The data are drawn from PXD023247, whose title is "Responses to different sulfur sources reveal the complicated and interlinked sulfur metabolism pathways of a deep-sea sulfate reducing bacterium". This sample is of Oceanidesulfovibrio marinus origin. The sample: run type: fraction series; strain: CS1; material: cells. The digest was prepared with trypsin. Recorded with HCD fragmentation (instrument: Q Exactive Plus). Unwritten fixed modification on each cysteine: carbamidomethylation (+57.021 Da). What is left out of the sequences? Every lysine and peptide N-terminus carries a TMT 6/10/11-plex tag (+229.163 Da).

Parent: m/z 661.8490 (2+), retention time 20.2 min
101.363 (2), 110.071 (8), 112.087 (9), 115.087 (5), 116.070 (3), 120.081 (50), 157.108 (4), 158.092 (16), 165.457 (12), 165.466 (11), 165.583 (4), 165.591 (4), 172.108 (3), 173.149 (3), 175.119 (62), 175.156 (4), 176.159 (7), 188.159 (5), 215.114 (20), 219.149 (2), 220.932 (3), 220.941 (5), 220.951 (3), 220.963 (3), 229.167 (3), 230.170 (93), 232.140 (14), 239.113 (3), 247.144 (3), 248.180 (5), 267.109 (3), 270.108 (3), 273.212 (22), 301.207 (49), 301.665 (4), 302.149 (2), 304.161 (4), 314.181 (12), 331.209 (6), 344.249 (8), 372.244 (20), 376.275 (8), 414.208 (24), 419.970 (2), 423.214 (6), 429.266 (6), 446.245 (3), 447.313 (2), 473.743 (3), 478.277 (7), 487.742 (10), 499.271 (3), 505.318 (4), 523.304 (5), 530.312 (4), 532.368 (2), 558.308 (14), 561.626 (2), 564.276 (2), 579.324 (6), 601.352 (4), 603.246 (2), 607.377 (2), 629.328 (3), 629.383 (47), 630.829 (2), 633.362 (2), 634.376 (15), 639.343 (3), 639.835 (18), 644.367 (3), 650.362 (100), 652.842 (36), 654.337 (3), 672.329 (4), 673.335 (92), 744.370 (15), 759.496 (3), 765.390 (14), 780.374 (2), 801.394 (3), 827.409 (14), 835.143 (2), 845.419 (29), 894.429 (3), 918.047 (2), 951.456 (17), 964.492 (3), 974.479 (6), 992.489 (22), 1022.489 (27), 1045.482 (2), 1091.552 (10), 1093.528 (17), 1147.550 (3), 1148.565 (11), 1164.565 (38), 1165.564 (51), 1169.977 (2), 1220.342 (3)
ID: AAGEDATFVGR [0.99]
Molecular formula: C54[13C]4H92N15[15N]O19
Precursor error: +0.4 ppm
Share of listed intensity explained: 65%
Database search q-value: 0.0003
Protein: Aspartate-semialdehyde dehydrogenase (asd, A0A6P1ZPW2)
Location: 288-298
Neutral mass: 1321.683 Da
Peptide ends: one end was not made by the enzyme
Peak annotations:
112.087 imm(R-NH3)
120.081 imm(F)
157.108 y1-H2O
158.092 y1-NH3
175.119 y1
215.114 y2-NH3
219.149 int(FV-CO)
230.170 whole tag
232.140 y2
247.144 int(FV)
273.212 a1
301.207 b1
314.181 y3-NH3
331.209 y3
344.249 a2
372.244 b2
429.266 b3
478.277 y4
530.312 a4
558.308 b4
579.324 y5
650.362 y6
652.842 precursor-H2O 2+
673.335 b5
744.370 b6
765.390 y7
827.409 b7-H2O
845.419 b7
894.429 y8
951.456 y9
964.492 a8
974.479 b8-H2O
992.489 b8
1022.489 y10
1091.552 b9